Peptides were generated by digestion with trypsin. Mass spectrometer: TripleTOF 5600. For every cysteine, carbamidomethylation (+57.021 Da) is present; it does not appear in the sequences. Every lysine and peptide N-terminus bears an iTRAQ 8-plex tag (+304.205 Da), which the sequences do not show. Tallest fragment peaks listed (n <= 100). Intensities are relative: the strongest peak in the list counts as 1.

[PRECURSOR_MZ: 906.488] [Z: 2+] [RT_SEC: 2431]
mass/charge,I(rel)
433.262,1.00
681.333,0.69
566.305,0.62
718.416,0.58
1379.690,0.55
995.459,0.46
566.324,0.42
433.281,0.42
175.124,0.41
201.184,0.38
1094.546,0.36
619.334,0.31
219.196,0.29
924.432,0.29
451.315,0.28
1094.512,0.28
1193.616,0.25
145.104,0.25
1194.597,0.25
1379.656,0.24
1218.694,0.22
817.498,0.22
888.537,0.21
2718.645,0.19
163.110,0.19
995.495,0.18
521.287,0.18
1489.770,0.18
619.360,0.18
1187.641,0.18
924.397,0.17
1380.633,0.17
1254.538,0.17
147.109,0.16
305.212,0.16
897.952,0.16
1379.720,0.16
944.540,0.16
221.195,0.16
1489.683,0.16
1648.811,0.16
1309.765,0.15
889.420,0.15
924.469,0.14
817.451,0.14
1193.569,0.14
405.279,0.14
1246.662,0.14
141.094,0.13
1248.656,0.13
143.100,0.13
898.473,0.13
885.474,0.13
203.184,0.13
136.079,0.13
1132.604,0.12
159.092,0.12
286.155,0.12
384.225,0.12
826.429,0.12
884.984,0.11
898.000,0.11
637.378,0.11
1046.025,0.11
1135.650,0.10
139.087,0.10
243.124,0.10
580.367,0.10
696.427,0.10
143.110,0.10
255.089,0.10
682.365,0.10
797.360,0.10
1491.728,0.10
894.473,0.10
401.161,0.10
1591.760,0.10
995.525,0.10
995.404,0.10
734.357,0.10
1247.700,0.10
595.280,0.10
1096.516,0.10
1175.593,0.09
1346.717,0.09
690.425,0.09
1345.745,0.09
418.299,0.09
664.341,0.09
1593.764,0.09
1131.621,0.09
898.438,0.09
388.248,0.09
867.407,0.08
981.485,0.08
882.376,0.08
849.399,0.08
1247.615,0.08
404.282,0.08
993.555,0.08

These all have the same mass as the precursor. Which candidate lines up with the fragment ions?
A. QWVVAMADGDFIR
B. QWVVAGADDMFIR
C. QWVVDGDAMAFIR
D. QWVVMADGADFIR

The answer is B, QWVVAGADDMFIR.

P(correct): 0.99
Assignments:
mz,ion
175.124,y1
566.305,y4
681.333,y5
867.407,y7
924.432,y8
995.459,y9
1094.546,y10
1193.616,y11
1379.690,y12
433.281,b1
619.360,b2
718.416,b3
817.498,b4
888.537,b5
1131.621,b8
1246.662,b9
849.399,y7-H2O
1175.593,y11-H2O
405.279,a1
690.425,a3
897.952,precursor-NH3^2
159.092,imm. W